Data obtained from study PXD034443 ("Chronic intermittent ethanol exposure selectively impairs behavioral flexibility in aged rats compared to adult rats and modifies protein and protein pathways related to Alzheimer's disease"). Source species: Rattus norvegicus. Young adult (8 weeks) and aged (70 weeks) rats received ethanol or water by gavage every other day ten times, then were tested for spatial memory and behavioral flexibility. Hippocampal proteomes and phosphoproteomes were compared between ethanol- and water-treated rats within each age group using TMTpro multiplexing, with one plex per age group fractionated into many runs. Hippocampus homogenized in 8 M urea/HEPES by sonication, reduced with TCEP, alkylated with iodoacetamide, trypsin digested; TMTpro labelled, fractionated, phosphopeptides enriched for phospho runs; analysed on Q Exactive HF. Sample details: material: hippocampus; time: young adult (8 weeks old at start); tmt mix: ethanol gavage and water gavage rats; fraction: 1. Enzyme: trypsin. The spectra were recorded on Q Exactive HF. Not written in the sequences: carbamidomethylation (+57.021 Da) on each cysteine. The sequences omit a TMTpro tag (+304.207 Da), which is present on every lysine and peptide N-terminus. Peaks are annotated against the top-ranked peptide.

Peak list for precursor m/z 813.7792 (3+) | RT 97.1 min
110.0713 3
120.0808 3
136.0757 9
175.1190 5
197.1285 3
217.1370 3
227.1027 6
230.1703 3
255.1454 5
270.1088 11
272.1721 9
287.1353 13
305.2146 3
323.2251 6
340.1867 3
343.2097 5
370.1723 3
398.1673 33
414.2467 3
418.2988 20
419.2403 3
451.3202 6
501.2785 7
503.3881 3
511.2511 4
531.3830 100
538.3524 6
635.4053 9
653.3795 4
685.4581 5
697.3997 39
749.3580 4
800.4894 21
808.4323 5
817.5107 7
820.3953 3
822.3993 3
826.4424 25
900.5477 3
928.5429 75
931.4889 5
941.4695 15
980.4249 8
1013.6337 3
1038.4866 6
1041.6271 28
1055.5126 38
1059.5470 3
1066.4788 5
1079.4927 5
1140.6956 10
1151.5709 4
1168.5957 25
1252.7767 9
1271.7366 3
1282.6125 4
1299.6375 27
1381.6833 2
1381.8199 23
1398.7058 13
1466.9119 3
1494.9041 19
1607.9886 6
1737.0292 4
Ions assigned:
m/z 175.1190: y1
m/z 272.1721: y2
m/z 343.2097: y3
m/z 414.2467: y4
m/z 501.2785: y5
m/z 697.3997: y7
m/z 826.4424: y8
m/z 941.4695: y9
m/z 1055.5126: y10
m/z 1168.5957: y11
m/z 1299.6375: y12
m/z 1398.7058: y13
m/z 418.2988: b1
m/z 531.3830: b2
m/z 685.4581: b4
m/z 800.4894: b5
m/z 928.5429: b6
m/z 1041.6271: b7
m/z 1140.6956: b8
m/z 1271.7366: b9
m/z 255.1454: y2-NH3
m/z 808.4323: y8-H2O
m/z 1038.4866: y10-NH3
m/z 1151.5709: y11-NH3
m/z 1282.6125: y12-NH3
m/z 1381.6833: y13-NH3
m/z 503.3881: a2
m/z 900.5477: a6
m/z 1013.6337: a7
m/z 197.1285: internal PV
m/z 227.1027: internal EP
m/z 270.1088: internal PGD
m/z 398.1673: internal PGDQ
m/z 511.2511: internal PGDQI
m/z 305.2146: cleaved tag
Candidate sequences:
- LIPGDQIVMINDEPVSAAPR (99%)
Modified residues: only the fixed ones; Monoisotopic mass: 2438.3164 Da; Share of listed intensity explained: 76%; Bond coverage: 17 of 19; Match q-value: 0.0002; Source protein: FERM and PDZ domain-containing protein 4 (Frmpd4, A0A8I6ALA6); Taxon: Rattus norvegicus; Order taken from the database: P3-G4, P14-V15